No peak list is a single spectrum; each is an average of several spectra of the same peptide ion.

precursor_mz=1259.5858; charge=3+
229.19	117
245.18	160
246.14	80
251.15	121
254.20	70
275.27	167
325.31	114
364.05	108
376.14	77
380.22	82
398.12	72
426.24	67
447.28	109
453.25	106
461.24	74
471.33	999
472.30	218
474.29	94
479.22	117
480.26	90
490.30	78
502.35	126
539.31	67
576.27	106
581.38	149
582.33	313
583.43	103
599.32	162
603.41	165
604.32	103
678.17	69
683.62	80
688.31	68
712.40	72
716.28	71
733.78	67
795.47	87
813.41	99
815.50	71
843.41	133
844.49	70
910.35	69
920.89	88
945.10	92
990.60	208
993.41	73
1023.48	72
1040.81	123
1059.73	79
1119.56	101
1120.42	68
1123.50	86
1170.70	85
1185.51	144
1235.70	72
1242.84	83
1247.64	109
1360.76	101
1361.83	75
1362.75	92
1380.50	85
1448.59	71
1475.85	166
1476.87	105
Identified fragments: y_3 +GAK at 275.27, y_5 +PV at 471.33, y_6 +Q at 599.32, y_7 +I at 712.40, y_8 +M at 843.41, y_9 +F at 990.60, y_10 +E at 1119.56, y_11 +Q at 1247.64, y_12 +I at 1360.76, y_13 +D at 1475.85, y_22^2+ at 1185.51, y_23^2+ +N(deam) at 1242.84, b_2 +YS at 251.15, b_3 +M(ox) at 398.12, y_5-H2O at 453.25, y_6-H2O at 581.38, y_6-NH3 at 582.33, b_3-H2O at 380.22, b_5-H2O at 576.27, b_13-NH3 at 1448.59, y_5 13C at 472.30, y_6-NH3 13C at 583.43, y_8 13C at 844.49, y_10 13C at 1120.42, y_12 13C at 1361.83, y_13 13C at 1476.87
First choice: YSM(ox)PVPMMNIIN(deam)GGEHADNNVDIQEFMIQPVGAK (confidence 0.40); YSMPVPMM(ox)NIIN(deam)GGEHADNNVDIQEFMIQPVGAK (confidence 0.15); YSMPVPM(ox)MNIIN(deam)GGEHADNNVDIQEFMIQPVGAK (confidence 0.15); YSMPVPM(ox)MNIINGGEHADN(deam)NVDIQEFMIQPVGAK (confidence 0.05)

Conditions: Source organism: Escherichia coli. Fragmentation was carried out by HCD. Fragment m/z values are accurate only to about 0.5.